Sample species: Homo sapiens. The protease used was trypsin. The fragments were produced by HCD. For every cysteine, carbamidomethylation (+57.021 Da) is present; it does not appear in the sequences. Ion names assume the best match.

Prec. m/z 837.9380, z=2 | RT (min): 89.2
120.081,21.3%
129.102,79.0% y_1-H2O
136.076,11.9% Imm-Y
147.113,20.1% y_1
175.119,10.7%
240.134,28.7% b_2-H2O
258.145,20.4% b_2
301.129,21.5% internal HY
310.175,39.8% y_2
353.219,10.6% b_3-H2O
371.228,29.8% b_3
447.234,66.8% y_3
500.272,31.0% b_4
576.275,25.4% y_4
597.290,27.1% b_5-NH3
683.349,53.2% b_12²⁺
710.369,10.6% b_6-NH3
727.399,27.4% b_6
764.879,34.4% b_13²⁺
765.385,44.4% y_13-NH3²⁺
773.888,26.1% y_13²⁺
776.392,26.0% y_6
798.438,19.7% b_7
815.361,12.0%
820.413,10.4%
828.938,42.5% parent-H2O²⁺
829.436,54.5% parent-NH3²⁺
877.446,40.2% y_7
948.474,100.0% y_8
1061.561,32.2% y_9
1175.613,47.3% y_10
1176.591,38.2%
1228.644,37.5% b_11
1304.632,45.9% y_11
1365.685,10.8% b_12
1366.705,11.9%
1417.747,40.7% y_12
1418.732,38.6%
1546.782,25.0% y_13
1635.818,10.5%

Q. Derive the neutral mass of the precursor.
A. Multiplying (m/z − 1.00728) by 2 gives a neutral mass of 1673.861 Da.

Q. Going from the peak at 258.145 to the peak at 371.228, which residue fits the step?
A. The residue mass of leucine or isoleucine (L/I) is 113.084, which matches the gap of 113.083.

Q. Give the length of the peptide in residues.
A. The peptide has 14 residues.

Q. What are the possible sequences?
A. KELENLATSLEHYK
Confidence: 99%

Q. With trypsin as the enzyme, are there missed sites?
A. Cleavage did not occur after K1; the total is 1.